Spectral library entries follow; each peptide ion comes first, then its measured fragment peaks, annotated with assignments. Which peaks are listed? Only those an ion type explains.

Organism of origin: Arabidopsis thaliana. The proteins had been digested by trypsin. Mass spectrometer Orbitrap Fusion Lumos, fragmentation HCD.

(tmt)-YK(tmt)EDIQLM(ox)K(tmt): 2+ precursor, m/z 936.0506
230.170[165] tag ion
365.240[15] a1
376.276[67] y1
393.235[11] b1
459.314[32] y2-CH4SO
497.786[11] b4(2+)
572.398[27] y3-CH4SO
618.355[22] b6(2+)
674.901[15] b7(2+)
700.461[14] y4-CH4SO
750.493[26] b2
813.541[61] y5-CH4SO
879.530[17] b3
904.053[1000] parent-CH4SO(2+)
927.049[19] parent-H2O(2+)
994.563[108] b4
1107.645[35] b5
1207.709[19] a6
1235.707[58] b6
1320.793[15] a7
1348.790[39] b7
1414.873[21] y8-CH4SO
1431.823[19] b8-CH4SO
P(correct): 99%

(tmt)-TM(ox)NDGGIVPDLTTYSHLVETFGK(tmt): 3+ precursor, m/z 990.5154
110.071[379] H immonium
136.076[71] Y immonium
213.087[220] PD internal
223.155[58] HL-CO internal
225.098[87] SH internal
230.170[303] tag ion
251.150[96] HL internal
326.172[174] PDL internal
331.218[71] b1
338.183[92] SHL internal
376.276[161] y1
388.161[53] YSH internal
427.221[80] PDLT internal
433.298[345] y2
580.366[254] y3
643.326[203] b4-CH4SO
681.414[451] y4
707.324[121] b4
757.368[178] b6-CH4SO
792.445[99] y5-H2O
810.457[621] y5
821.368[234] b6
862.975[57] y13(2+)
870.454[395] b7-CH4SO
906.452[123] a7
909.526[988] y6
934.452[496] b7
965.461[62] b16-H2O(2+)
965.965[98] b16-NH3(2+)
969.010[117] y15(2+)
969.186[94] parent-CH4SO(3+)
969.521[909] b8-CH4SO
1022.609[575] y7
1031.015[86] b17(2+)
1033.520[1000] b8
1159.666[215] y8
1181.599[188] b10-CH4SO
1245.598[157] b10
1246.701[204] y9
1294.688[59] b11-CH4SO
1358.679[61] b11
1409.761[70] y10
1746.870[63] b15-CH4SO
1810.877[71] b15
1937.025[92] y15
P(correct): 99%